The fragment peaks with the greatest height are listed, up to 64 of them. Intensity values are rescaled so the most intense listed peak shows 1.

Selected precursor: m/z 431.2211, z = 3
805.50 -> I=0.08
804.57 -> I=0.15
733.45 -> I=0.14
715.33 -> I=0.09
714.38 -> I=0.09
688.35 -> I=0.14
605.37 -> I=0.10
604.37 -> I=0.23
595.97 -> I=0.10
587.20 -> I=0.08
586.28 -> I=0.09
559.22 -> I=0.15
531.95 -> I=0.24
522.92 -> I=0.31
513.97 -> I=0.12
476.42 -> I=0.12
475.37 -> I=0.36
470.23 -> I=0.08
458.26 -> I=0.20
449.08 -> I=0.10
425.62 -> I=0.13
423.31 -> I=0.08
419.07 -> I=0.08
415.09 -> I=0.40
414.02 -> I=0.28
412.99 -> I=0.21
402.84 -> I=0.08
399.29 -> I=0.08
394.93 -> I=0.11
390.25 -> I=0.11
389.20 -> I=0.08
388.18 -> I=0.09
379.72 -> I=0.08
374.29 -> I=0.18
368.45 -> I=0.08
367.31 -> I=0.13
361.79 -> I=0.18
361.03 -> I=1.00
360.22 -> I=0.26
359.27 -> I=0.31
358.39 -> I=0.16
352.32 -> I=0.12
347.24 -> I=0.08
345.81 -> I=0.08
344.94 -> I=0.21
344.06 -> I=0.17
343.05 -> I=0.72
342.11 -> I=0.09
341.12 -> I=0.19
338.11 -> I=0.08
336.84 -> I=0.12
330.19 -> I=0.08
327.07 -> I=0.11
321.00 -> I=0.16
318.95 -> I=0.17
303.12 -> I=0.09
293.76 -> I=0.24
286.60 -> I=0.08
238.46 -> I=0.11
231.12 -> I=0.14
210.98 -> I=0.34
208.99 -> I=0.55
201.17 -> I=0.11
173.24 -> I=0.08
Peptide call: TKEEAEETARK [almost certain]
PTMs: none
Molecular formula: C52H90N16O22
Error: -0.1 ppm
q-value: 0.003
Measured neutral mass: 1290.641 Da
Residues whose order the peaks leave open: A9-K11
Peak assignments:
303.12: y2 or y5++
344.94: b6++
359.27: b3
367.31: y6++
374.29: y3
402.84: y7++
470.23: b4-H2O
475.37: y4
476.42: y4 isotope
522.92: y9-H2O++
531.95: y9++
559.22: b5
595.97: y10++
604.37: y5
605.37: y5 isotope
688.35: b6
733.45: y6

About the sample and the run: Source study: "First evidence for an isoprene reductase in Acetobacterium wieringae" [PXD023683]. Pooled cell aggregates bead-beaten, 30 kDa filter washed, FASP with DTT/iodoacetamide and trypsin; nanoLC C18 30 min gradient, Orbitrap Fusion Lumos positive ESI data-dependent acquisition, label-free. Experimental condition: organism: enrichment culture (Acetobacterium wieringae and Comamonas sp.); material: cells; medium: H2/bicarbonate minimal medium; treatment: isoprene; time: 10 days. Protease for the digest: trypsin. MS instrument: Orbitrap Fusion Lumos | fragmentation: HCD. Low-resolution MS/MS; allow 0.5 m/z on fragment masses.